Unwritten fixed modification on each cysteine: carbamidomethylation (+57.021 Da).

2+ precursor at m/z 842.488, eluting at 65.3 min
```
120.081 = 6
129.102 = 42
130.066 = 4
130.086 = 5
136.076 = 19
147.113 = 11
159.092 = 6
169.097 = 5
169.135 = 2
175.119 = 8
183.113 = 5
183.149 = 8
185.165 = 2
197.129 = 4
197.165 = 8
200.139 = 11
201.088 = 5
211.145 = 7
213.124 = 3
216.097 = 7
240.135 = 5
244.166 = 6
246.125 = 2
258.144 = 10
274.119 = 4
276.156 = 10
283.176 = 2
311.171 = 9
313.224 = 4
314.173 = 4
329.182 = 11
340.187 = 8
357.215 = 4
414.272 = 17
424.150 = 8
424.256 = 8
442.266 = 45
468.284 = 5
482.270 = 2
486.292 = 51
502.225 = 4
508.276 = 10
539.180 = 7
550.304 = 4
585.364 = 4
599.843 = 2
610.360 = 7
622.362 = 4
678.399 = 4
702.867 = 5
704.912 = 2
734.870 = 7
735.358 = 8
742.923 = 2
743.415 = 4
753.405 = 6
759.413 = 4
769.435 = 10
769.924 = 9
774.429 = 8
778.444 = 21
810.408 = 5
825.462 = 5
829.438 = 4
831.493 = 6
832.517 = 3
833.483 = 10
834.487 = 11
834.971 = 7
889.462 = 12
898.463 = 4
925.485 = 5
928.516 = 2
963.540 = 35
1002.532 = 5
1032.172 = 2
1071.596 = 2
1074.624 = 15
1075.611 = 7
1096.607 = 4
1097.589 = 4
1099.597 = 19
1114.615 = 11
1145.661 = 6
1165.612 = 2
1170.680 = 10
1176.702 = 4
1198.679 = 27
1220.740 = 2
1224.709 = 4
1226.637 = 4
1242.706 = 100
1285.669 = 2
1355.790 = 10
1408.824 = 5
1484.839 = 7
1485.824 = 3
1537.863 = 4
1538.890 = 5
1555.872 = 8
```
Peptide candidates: unassigned
Measured neutral mass: 1682.961 Da

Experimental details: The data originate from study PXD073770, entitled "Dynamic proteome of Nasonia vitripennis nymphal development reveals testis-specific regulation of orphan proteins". Taxon: Nasonia vitripennis. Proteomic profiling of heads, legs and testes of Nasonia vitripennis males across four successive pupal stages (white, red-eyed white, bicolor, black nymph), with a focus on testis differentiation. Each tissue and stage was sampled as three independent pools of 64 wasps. The enzyme used for digestion was trypsin. Acquisition was done on Q Exactive HF.